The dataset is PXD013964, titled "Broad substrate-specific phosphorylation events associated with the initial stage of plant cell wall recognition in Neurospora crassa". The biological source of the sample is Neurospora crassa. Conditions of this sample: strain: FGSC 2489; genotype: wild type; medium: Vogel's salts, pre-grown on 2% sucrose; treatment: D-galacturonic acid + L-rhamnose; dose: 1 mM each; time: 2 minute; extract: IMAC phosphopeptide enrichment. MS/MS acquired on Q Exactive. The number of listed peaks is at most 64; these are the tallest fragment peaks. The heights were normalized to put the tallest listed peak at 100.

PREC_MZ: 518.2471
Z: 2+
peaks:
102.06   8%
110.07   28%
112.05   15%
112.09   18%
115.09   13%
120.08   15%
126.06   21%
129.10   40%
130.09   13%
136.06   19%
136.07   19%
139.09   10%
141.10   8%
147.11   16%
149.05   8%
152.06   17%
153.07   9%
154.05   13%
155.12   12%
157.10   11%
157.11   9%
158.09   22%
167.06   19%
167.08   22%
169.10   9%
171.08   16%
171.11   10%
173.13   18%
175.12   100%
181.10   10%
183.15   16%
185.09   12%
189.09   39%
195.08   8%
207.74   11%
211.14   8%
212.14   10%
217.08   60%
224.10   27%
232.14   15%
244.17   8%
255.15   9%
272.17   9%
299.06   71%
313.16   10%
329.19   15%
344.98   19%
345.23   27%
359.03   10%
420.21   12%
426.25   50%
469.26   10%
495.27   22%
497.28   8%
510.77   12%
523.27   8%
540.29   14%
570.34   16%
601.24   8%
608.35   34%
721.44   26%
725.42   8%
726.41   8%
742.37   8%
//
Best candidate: SELIS[Phospho]PGPR
Estimated confidence: 99%
Lower-ranked matches: none found
Mods: phosphorylation on S5
Chemical formula: C41H71N12O17P
Theoretical neutral mass: 1034.4798 Da
Error: -0.1 ppm
Matched intensity: 37%
Bonds covered: 5 of 8
Residues whose order the peaks leave open: S1-E2, L3-S5
Ions assigned: 102.06 imm(E); 112.09 imm(R-NH3); 157.11 y1-H2O; 158.09 y1-NH3; 175.12 y1; 189.09 a2; 217.08 b2; 255.15 y2-NH3; 272.17 y2; 329.19 y3; 426.25 y4; 469.26 parent-H3PO4++; 495.27 y5-H3PO4; 608.35 y6-H3PO4; 721.44 y7-H3PO4